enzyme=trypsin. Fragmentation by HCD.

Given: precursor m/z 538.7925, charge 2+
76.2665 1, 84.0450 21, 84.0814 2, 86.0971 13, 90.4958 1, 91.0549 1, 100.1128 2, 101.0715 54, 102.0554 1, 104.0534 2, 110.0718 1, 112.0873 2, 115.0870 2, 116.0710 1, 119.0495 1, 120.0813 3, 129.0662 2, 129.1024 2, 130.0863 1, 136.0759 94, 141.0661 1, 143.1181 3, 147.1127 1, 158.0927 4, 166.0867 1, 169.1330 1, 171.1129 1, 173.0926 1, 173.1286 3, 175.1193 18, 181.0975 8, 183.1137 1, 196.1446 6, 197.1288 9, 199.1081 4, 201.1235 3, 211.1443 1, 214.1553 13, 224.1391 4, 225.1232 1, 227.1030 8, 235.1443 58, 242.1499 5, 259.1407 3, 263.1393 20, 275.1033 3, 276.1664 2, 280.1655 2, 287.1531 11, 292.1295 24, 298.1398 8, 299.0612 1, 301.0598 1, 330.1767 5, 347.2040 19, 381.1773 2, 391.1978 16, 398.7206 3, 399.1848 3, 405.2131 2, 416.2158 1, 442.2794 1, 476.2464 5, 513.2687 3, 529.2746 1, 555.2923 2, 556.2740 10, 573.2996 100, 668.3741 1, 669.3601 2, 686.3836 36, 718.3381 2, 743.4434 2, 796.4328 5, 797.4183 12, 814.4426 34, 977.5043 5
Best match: VYQLPEATR (prob. 0.99)
Modified residues: none | Formula: C48H77N13O15 | Error: +3.9 ppm | Bonds covered: 8 of 8 | Order not shown by the fragments: none
Labelled peaks: {"y5": 573.2996, "imm. Y": 136.0759, "a2": 235.1443, "imm. Q": 101.0715, "y6": 686.3836, "y7": 814.4426, "int. YQ": 292.1295, "imm. E-H2O": 84.0450, "b2": 263.1393, "y3": 347.2040, "y1": 175.1193, "b3": 391.1978, "int. QL-CO": 214.1553, "imm. L/I": 86.0971, "y7-NH3": 797.4183, "y5^2": 287.1531, "y5-NH3": 556.2740, "int. PE": 227.1030, "int. PEA": 298.1398, "y4": 476.2464, "y7-H2O": 796.4328, "y8": 977.5043, "int. QL": 242.1499, "y3-NH3": 330.1767, "y1-NH3": 158.0927, "int. PE-CO": 199.1081, "int. PEAT": 399.1848, "y2-NH3": 259.1407, "y7-H2O^2": 398.7206, "y5-H2O": 555.2923, "y2": 276.1664, "y6-NH3": 669.3601, "imm. R-NH3": 112.0873, "int. YQL": 405.2131, "y6-H2O": 668.3741, "int. AT": 173.0926, "imm. E": 102.0554, "int. LP": 211.1443}